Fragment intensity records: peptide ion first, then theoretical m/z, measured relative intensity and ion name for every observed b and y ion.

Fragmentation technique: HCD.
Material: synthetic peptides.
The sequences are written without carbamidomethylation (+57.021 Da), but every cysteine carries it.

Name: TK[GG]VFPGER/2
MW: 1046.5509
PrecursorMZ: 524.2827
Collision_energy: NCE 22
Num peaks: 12
175.119 50 y1
344.193 440 b2
361.183 40 y3
443.261 330 b3
458.236 509 y4
473.759 110 y7 2+
590.330 240 b4
605.304 549 y5
687.382 20 b5
704.373 999 y6
873.446 30 b7
946.510 20 y7

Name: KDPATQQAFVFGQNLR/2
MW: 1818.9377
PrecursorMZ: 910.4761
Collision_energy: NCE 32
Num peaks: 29
175.119 210 y1
244.129 280 b2
288.203 50 y2
341.182 20 b3
402.246 90 y3
412.219 170 b4
513.267 80 b5
530.305 100 y4
587.326 490 y5
641.325 110 b6
704.870 20 y12 2+
734.394 849 y6
769.384 80 b7
788.915 799 y14 2+
833.463 569 y7
840.421 90 b8
846.429 50 y15 2+
980.531 939 y8
987.489 80 b9
1051.568 999 y9
1086.558 90 b10
1179.627 859 y10
1233.626 20 b11
1290.648 160 b12
1307.686 539 y11
1408.733 480 y12
1479.770 150 y13
1576.823 260 y14
1691.850 70 y15

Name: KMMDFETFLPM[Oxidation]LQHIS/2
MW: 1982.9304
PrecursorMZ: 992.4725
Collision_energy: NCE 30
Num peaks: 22
110.071 450 H immonium
219.134 40 y2
260.143 100 b2
356.193 569 y3
391.183 170 b3
484.251 100 y4
506.210 360 b4
597.336 120 y5
653.279 180 b5
694.308 70 b11 2+
744.371 40 y6
782.321 230 b6
841.424 999 y7
883.409 759 b14 2+
939.951 390 b15 2+
954.508 230 y8
1030.437 290 b8
1101.576 120 y9
1143.521 829 b9
1202.624 150 y10
1331.666 90 y11
1387.609 60 b11

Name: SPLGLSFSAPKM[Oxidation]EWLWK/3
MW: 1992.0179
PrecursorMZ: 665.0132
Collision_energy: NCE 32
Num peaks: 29
147.113 192 y1
185.092 565 b2
298.176 172 b3
333.192 282 y2
355.198 172 b4
446.276 50 y3
468.282 91 b5
518.768 10 y7 2+
555.314 20 b6
567.294 192 y8 2+
602.813 61 y9 2+
632.355 50 y4
646.329 91 y10 2+
702.382 20 b7
719.863 111 y11 2+
761.398 20 y5
763.379 343 y12 2+
789.414 111 b8
819.921 151 y13 2+
848.432 999 y14 2+
860.451 30 b9
904.974 535 y15 2+
908.433 101 y6
953.500 20 y16 2+
1036.528 50 y7
1133.581 313 y8
1204.618 91 y9
1291.650 91 y10
1438.719 10 y11

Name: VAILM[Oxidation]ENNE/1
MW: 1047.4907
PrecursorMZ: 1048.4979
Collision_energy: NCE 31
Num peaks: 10
171.113 230 b2
284.197 999 b3
376.146 210 y3
397.281 390 b4
544.316 340 b5
652.224 190 y5
673.359 240 b6
765.308 160 y6
787.402 120 b7
878.392 100 y7

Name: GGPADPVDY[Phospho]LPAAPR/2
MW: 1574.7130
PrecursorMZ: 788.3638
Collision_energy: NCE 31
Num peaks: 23
175.119 20 y1
212.103 160 b3
272.172 130 y2
283.140 90 b4
343.209 80 y3
398.167 230 b5
414.246 20 y4
495.220 10 b6
511.299 320 y5
541.258 10 y9 2+
589.784 320 y10 2+
594.288 50 b7
624.383 80 y6
647.297 30 y11 2+
731.342 90 y13 2+
867.412 140 y7
952.345 20 b9
982.439 270 y8
1065.429 20 b10
1081.508 100 y9
1178.561 999 y10
1293.588 150 y11
1364.625 30 y12

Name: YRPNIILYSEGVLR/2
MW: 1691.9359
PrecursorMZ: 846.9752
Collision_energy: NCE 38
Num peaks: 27
175.119 734 y1
288.203 94 y2
320.172 593 b2
387.271 16 y3
435.763 62 b7 2+
444.293 500 y4
517.295 31 b8 2+
531.267 62 b4
573.336 62 y5
644.352 125 b5
660.367 156 y6
687.393 47 y12 2+
757.436 281 b6
765.444 62 y13 2+
823.431 328 y7
870.520 250 b7
936.515 484 y8
1033.583 109 b8
1049.599 421 y9
1120.615 62 b9
1162.683 109 y10
1249.658 125 b10
1276.726 109 y11
1306.679 250 b11
1373.779 999 y12
1405.747 125 b12
1518.832 47 b13

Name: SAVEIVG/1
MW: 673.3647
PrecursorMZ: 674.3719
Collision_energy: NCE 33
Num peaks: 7
159.076 120 b2
175.108 50 y2
258.145 410 b3
288.192 30 y3
387.187 999 b4
500.271 250 b5
599.340 20 b6

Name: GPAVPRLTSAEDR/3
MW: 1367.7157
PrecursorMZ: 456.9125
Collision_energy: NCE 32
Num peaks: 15
155.081 230 b2
175.119 330 y1
226.119 230 b3
290.146 70 y2
325.187 20 b4
422.240 10 b5
474.249 10 y8 2+
490.226 20 y4
522.775 859 y9 2+
572.309 340 y10 2+
577.258 40 y5
607.828 999 y11 2+
656.354 30 y12 2+
678.305 40 y6
791.389 60 y7

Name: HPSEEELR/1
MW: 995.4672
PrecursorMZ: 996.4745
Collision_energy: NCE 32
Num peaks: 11
175.119 130 y1
235.119 290 b2
288.203 569 y2
417.246 330 y3
546.288 400 y4
580.236 40 b5
675.331 80 y5
709.279 140 b6
762.363 999 y6
822.363 539 b7
859.416 230 y7

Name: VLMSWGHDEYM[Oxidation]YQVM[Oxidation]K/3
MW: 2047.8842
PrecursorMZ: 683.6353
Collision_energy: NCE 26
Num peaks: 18
147.113 40 y1
213.160 370 b2
294.148 70 y2
344.200 20 b3
393.217 50 y3
521.275 30 y4
684.339 200 y5
688.286 60 y10 2+
716.797 120 y11 2+
809.837 100 y12 2+
831.374 30 y6
853.353 410 y13 2+
878.379 70 b14 2+
918.873 999 y14 2+
975.415 220 y15 2+
994.437 30 y7
1055.462 10 b9
1238.507 40 y9

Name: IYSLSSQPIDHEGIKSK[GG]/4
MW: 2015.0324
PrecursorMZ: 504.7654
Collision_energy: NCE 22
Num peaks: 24
277.155 100 b2
348.188 10 y2
364.187 30 b3
388.219 10 y6 2+
413.223 130 y10 3+
477.271 20 b4
513.930 20 y13 3+
514.262 40 y8 2+
551.625 20 y14 3+
564.303 30 b5
570.804 30 y9 2+
580.636 50 y15 3+
619.330 999 y10 2+
634.990 60 y16 3+
646.388 10 y5
651.335 20 b6
683.360 10 y11 2+
714.344 40 b13 2+
726.876 60 y12 2+
770.392 270 y13 2+
770.886 220 b14 2+
826.934 20 y14 2+
870.450 10 y15 2+
878.449 10 b16 2+

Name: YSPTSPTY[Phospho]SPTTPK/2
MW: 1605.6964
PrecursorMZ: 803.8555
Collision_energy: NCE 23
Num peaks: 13
244.166 40 y2
251.103 20 b2
449.203 30 b4
536.235 70 b5
543.314 10 y5
579.758 40 y10 2+
630.346 10 y6
678.808 999 y12 2+
722.324 60 y13 2+
1071.476 280 y9
1158.508 90 y10
1259.556 20 y11
1356.608 20 y12